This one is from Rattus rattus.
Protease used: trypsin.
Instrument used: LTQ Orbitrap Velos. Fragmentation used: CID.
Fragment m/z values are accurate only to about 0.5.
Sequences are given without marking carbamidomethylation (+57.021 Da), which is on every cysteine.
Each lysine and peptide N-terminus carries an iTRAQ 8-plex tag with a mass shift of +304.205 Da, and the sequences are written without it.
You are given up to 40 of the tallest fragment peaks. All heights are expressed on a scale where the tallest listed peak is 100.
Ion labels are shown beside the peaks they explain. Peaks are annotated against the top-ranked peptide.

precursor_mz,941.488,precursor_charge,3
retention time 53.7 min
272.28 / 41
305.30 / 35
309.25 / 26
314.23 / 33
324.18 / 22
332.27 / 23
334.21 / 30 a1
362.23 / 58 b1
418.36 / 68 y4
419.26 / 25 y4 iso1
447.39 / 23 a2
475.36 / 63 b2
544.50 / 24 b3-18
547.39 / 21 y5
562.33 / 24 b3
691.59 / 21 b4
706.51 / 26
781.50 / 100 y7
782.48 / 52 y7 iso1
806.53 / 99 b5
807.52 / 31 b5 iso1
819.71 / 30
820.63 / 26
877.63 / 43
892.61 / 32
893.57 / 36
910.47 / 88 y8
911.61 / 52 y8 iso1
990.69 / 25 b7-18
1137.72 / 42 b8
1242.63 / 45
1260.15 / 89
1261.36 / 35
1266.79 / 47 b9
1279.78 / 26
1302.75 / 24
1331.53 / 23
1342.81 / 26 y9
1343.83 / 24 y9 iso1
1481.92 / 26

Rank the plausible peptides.
1. GLSEDTTEETLKESFEGSVR | 0.99

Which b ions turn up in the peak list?
b1, b2, b3, b4, b5, b8 and b9.

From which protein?
Nucleolin (Ncl, P13383, Rattus norvegicus), residues 581 to 600 (other genes whose proteins hold it: 1).

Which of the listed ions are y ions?
y4, y5, y7, y8 and y9.